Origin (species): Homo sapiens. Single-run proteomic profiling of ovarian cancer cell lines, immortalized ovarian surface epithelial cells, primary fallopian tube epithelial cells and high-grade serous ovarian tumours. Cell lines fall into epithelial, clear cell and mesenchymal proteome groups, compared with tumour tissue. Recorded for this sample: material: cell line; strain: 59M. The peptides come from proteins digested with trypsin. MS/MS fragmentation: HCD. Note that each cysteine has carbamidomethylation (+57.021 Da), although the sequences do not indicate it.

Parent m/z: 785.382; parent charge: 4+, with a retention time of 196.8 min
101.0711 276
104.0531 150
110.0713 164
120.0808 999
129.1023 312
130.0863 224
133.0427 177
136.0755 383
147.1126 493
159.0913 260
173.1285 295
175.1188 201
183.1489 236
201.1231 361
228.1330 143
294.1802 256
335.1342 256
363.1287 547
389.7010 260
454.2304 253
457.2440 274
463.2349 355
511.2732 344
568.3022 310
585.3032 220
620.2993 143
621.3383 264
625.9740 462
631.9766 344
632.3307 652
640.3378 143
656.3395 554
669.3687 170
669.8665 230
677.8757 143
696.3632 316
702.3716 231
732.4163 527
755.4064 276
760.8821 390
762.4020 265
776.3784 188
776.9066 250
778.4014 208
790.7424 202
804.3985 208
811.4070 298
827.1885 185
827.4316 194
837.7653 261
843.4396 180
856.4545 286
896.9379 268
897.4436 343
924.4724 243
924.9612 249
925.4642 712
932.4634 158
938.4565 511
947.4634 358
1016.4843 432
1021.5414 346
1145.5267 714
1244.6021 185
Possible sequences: {"RPASHQTFPLQQESGQTVECTVAQYFK picked at isotope +1": "90%"}
Monoisotopic mass: 3136.5036 Da
Bonds covered: 18 of 26
Protein: Protein argonaute-2 (AGO2, Q9UKV8)
Residues: 287-313
Residues the ladder does not order: R1-T7, P9-L10, G15-Q16
Marked peaks:
101.07,imm Q
110.07,imm H
120.08,imm F
129.10,y1-H2O
130.09,y1-NH3
133.04,imm C(cam)
136.08,imm Y
147.11,y1
173.13,int TV-CO
201.12,int TV
294.18,y2
389.70,b7++
454.23,b8-H2O++
457.24,y3
463.23,b8++
568.30,b10++
585.30,y4
631.98,b17+++
632.33,b11++
656.34,y5
696.36,b12++
755.41,y6
760.88,b13++
778.40,b7
804.40,b14++
856.45,y7
896.94,b16++
897.44,b16++ isotope
925.46,b8
947.46,b17++
1016.48,y8
1145.53,y9
1244.60,y10